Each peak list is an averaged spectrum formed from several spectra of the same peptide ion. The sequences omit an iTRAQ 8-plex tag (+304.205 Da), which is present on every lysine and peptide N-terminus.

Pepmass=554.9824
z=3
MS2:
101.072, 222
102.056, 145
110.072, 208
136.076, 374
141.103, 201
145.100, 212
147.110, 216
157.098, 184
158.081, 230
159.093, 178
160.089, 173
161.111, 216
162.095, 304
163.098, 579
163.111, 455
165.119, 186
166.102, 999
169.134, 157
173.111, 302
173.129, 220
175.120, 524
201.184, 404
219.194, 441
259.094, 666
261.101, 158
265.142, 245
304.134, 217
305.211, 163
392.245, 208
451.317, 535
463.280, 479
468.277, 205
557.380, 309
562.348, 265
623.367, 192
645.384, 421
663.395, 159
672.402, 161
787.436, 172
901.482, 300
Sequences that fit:
1) SAVTVNDDGLVLR (99%)
Mods: only the fixed ones; Molecular formula: C64[13C]7H123N20[15N]O24; Intensity explained: 26%; Backbone bonds with an ion: 9 of 12; Residues whose order the peaks leave open: G9-L12
Identified fragments:
175.120: y1 +R
557.380: y5
672.402: y6 +D
787.436: y7 +D
901.482: y8 +N
392.245: b1 +S
463.280: b2 +A
562.348: b3 +V
663.395: b4 +T
645.384: b4-18
305.211: cleaved tag

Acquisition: The sample derives from Escherichia coli. The spectra were recorded with HCD fragmentation.